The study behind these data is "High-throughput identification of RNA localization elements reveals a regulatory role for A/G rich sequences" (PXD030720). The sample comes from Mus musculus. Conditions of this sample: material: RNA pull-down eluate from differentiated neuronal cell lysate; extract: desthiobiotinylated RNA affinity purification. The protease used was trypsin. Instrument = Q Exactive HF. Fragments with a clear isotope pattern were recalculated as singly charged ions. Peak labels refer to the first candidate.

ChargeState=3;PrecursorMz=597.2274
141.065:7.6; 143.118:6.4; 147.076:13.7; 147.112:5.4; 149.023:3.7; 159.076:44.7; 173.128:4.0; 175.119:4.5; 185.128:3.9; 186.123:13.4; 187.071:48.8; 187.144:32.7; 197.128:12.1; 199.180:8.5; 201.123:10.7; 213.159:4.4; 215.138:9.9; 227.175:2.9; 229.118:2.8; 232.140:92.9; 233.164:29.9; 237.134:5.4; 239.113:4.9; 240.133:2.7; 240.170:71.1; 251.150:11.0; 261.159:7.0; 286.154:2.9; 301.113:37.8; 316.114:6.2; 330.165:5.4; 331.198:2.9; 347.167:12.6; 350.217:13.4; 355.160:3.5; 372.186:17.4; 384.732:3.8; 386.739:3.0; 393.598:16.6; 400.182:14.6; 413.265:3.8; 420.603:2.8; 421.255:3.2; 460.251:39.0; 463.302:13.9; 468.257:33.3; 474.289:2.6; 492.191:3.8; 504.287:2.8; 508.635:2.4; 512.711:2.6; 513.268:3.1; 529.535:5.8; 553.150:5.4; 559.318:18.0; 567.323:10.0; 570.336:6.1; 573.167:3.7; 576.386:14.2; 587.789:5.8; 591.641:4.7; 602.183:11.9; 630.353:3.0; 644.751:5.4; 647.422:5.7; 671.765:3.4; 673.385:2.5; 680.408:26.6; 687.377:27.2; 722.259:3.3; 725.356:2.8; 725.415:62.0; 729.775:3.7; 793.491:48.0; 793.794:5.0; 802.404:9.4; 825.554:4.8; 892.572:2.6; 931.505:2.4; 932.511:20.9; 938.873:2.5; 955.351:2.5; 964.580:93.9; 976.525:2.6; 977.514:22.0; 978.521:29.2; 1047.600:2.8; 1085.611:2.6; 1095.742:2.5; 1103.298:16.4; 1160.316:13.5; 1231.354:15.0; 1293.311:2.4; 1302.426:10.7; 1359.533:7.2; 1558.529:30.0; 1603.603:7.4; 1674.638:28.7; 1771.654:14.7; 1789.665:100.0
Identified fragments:
ion	m/z
a2	159.076
y1	175.119
b2	187.071
y2	232.140
b3	316.114
y3	347.167
y4	460.251
y14³⁺	492.191
y5	559.318
y6	630.353
y12²⁺	644.751
y7	687.377
y15-NH3²⁺	793.794
y8	802.404
b10	1103.298
b11	1160.316
b12	1231.354
y13	1359.533
b15	1558.529
y15	1603.603
y16	1674.638
p	1789.665
Sequences that fit:
#1 DAEDAMDAMDGAVLDGR + a calcium ion in place of two protons (+37.947 Da) (site open)	probable, 90%
Protein match: Serine/arginine-rich splicing factor 2 (Srsf2, Q62093)
Location: 67-83